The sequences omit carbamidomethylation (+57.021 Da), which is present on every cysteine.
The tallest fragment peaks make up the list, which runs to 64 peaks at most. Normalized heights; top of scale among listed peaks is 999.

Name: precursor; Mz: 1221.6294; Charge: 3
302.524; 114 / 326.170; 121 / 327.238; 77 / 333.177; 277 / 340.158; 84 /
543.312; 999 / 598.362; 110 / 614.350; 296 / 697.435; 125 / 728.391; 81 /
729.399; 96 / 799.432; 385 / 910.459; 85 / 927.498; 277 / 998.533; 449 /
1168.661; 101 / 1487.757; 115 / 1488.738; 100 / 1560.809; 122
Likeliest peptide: KVVDGVVTEQIDYLTASEEVDFNIAQANAPLDAK [0.90]
Modifications: none
Theoretical neutral mass: 3661.8363 Da
Mass error: +8.2 ppm
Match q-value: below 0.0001
Fragment matches:
y3: 333.177
y5: 543.312
y6: 614.350
y7: 728.391
y8: 799.432
y10: 998.533
y14: 1487.757
b3: 327.238
b6: 598.362
b7: 697.435
b9: 927.498
b11: 1168.661
y9-NH3: 910.459
int(PLD): 326.170

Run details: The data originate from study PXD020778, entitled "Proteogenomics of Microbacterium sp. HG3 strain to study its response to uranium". Species of origin: Microbacterium sp. Recorded for this sample: strain: HG3. Protease used: trypsin. Instrument used: Q Exactive HF.